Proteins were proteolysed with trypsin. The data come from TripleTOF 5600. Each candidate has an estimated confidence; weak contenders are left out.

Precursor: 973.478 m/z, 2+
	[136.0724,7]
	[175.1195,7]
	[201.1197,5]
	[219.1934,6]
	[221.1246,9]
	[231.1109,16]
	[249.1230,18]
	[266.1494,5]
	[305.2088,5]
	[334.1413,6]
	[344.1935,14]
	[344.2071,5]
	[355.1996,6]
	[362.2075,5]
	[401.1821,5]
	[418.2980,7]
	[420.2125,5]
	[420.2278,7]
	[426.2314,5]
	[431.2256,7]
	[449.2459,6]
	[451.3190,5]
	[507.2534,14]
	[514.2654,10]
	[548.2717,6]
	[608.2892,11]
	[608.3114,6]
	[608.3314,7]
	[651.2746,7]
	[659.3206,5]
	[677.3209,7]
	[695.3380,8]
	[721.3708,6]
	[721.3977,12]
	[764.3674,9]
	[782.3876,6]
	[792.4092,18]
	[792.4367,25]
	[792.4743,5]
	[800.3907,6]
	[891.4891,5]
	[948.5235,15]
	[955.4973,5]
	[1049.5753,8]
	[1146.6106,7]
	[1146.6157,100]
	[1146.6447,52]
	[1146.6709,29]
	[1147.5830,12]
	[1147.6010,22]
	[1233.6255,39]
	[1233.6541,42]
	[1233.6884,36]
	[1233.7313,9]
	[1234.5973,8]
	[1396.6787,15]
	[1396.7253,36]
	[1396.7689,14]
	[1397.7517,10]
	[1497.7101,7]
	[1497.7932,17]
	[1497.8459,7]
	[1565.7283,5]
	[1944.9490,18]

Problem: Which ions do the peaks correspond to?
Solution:
| m/z | ion |
|---|---|
| 175.1195 | y1 +R |
| 420.2125 | y4 +SGT |
| 507.2534 | y5 +S |
| 608.2892 | y6 +T |
| 721.3708 | y7 +I |
| 792.4092 | y8 +A |
| 891.4891 | y9 +V |
| 948.5235 | y10 +G |
| 1049.5753 | y11 +T |
| 1146.6106 | y12 +P |
| 1233.6541 | y13 +S |
| 1396.7253 | y14 +Y |
| 249.1230 | b2 +FT |
| 362.2075 | b3 +I |
| 449.2459 | b4 +S |
| 800.3907 | b7 +TYS |
| 608.3114 | y13-H2O^2 |
| 231.1109 | b2-H2O |
| 344.1935 | b3-H2O |
| 431.2256 | b4-H2O |
| 695.3380 | b6-H2O |
| 782.3876 | b7-H2O |
| 221.1246 | a2 |
| 355.1996 | int. PTGV |

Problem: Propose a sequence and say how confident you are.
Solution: FTISTYSPTGVAITSSGTR (99%)

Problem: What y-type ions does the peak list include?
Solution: y1, y4, y5, y6, y7, y8, y9, y10, y11, y12, y13 and y14.

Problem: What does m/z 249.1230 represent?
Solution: At m/z 249.1230: b2, corresponding to the first 2 residues (FT), charge 1+.